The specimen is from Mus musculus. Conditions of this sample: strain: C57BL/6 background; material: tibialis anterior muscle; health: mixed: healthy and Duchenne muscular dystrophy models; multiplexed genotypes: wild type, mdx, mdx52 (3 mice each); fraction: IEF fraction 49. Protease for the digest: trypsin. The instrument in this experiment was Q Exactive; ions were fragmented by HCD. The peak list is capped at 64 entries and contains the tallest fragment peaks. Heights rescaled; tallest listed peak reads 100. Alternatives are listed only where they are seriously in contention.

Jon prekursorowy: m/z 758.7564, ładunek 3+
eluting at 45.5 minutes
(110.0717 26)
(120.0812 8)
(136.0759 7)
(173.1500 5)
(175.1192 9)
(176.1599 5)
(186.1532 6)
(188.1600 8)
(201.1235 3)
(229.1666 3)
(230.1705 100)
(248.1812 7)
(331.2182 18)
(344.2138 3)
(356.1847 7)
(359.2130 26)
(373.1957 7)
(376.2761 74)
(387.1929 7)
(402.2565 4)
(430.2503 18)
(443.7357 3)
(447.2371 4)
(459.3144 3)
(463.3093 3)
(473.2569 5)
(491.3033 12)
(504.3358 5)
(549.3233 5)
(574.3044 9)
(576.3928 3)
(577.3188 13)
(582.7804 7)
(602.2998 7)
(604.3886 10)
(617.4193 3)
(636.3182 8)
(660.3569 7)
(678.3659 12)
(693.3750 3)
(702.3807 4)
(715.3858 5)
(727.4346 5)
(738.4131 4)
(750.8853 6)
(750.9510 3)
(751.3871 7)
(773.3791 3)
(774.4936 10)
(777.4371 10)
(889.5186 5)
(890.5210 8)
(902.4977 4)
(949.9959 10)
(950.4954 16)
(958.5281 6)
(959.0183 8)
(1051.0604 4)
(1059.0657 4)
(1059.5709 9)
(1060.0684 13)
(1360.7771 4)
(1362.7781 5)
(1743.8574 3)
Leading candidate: [TMT6plex]-EAFTVID[Dehydrated]QNRDGIIDK[TMT6plex] (0.80)
Neutral mass: 2273.247 Da
Marked peaks: 120.08 (F immonium), 201.12 (internal-TV), 230.17 (intact tag), 331.22 (a1), 359.21 (b1), 376.28 (y1), 402.26 (a2), 430.25 (b2), 491.30 (y2), 549.32 (a3), 577.32 (b3), 604.39 (y3), 660.36 (b4-H2O), 678.37 (b4), 693.38 (b10^2), 750.89 (b11^2), 751.39 (b11^2+i), 774.49 (y5), 777.44 (b5), 889.52 (y6), 890.52 (b6), 950.00 (b15^2), 950.50 (b15^2+i), 958.53 (y15^2)